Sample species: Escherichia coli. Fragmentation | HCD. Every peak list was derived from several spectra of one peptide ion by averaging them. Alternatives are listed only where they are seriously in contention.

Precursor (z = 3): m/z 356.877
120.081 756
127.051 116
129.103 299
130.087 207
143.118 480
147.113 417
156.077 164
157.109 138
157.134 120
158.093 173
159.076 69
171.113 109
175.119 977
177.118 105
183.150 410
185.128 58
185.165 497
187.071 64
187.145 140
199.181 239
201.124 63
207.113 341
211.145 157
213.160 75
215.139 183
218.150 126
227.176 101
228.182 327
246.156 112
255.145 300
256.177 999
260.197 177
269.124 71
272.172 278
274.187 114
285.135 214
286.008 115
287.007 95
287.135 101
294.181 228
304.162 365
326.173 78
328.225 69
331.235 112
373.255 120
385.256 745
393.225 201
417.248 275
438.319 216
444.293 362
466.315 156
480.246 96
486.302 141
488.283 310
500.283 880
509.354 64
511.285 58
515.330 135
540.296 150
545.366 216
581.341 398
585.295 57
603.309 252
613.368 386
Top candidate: RVPLDALER - 0.99
Cleavages seen: 7 of 8 | Order not shown by the fragments: R1-V2
Fragment annotation:
y1	175.119
y2	304.162
y3	417.248
y4	488.283
y5	603.309
b2	256.177
b3^2	177.118
b4	466.315
b5	581.341
y1-H2O	157.109
y1-NH3	158.093
y2-NH3	287.135
y5-H2O	585.295
b2-NH3^2	120.081
a2	228.182
a4	438.319
int(PLD)	326.173